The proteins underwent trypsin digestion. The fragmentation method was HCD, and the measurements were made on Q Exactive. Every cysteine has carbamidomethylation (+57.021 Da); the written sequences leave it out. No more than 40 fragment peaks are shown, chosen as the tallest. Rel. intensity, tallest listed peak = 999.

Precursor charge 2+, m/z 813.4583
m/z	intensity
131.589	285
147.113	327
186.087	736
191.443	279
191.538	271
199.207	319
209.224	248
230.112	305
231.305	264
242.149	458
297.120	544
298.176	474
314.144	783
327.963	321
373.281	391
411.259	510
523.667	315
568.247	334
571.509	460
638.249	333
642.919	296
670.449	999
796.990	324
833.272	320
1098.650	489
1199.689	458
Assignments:
- 147.113: y1
- 186.087: b2
- 242.149: QI internal
- 297.120: b3-17
- 298.176: PTV internal
- 314.144: b3
- 373.281: y3
- 411.259: PTVL internal
- 670.449: y6
- 1098.650: y10
- 1199.689: y11
First choice: GQQITLEADPTVLLK, probability 99%
PTMs: none
Elemental formula: C72H124N18O24
Bond coverage: 7 of 14
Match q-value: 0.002
Order not fixed by the main ion series: G1-Q2, L6-D9, P10-V12